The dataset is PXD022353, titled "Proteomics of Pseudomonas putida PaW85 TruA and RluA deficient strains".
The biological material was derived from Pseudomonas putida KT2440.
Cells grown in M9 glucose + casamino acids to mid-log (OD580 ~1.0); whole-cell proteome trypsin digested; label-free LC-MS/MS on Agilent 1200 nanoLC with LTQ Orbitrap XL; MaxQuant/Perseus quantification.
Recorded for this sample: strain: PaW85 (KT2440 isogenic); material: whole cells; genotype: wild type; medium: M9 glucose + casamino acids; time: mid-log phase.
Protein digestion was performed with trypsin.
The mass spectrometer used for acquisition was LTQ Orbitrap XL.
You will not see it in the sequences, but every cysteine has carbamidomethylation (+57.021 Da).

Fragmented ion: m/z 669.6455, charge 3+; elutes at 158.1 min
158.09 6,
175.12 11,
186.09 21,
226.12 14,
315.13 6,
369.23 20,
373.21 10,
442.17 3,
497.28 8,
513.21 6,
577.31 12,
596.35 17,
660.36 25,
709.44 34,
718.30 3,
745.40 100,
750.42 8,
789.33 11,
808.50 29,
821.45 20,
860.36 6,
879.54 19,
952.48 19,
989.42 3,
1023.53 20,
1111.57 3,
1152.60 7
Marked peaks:
175.12	y1 +R
577.31	y5
745.40	y7 +PA
373.21	y7 2+
718.30	b6
789.33	b7 +A
860.36	b8 +A
989.42	b9 +E
158.09	y1-NH3
Proposed sequence: SHFSCVAAECLPASLMAR
ID confidence: 90%
Elemental formula: C84H135N25O26S3
Theoretical neutral mass: 2005.9172 Da
Cleavages seen: 7 of 17
Order not fixed by the main ion series: S1-V6, C10-L11, P12-A13, S14-A17